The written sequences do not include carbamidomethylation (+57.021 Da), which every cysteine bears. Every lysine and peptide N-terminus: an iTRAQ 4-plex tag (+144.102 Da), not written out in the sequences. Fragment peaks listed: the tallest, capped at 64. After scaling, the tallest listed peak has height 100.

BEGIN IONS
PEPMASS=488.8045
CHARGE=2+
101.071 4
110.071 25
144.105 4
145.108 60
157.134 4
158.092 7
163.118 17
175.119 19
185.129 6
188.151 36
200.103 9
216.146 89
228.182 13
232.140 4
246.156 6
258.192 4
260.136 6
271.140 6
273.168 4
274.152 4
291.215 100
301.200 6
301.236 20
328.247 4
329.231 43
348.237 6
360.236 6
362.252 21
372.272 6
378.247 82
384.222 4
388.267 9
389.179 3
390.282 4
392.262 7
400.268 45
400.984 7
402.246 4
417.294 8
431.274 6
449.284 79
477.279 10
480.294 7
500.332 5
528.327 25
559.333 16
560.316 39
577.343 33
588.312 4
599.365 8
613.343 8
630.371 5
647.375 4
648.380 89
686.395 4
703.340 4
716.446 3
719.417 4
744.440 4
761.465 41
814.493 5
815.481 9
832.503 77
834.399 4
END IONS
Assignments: 101.07 (immonium Q) | 145.11 (cleaved tag) | 157.13 (IA-CO internal) | 185.13 (IA internal) | 188.15 (a1) | 200.10 (AQ internal) | 216.15 (b1) | 271.14 (AQA internal) | 291.22 (y1) | 301.24 (a2) | 329.23 (b2) | 360.24 (y2-H2O) | 372.27 (a3) | 378.25 (y2) | 384.22 (IAQA internal) | 400.27 (b3) | 431.27 (y3-H2O) | 449.28 (y3) | 480.29 (precursor-NH3^2+) | 500.33 (a4) | 528.33 (b4) | 559.33 (y4-H2O) | 560.32 (y4-NH3) | 577.34 (y4) | 599.37 (b5) | 630.37 (y5-H2O) | 648.38 (y5) | 686.40 (b6) | 744.44 (y6-NH3) | 761.47 (y6)
Proposed sequence: AIAQASK
Probability correct: 0.99
Chemical formula: C37[13C]6H77N11[15N]2O12
Intensity explained: 73%
Protein: NADH dehydrogenase [ubiquinone] 1 alpha subcomplex subunit 9, mitochondrial (Ndufa9, Q9DC69)
Measured neutral mass: 975.594 Da
Residues the ladder does not order: none

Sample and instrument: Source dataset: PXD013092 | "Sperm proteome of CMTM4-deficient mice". Sample origin: Mus musculus. Protease for the digest: trypsin. Run on Q Exactive.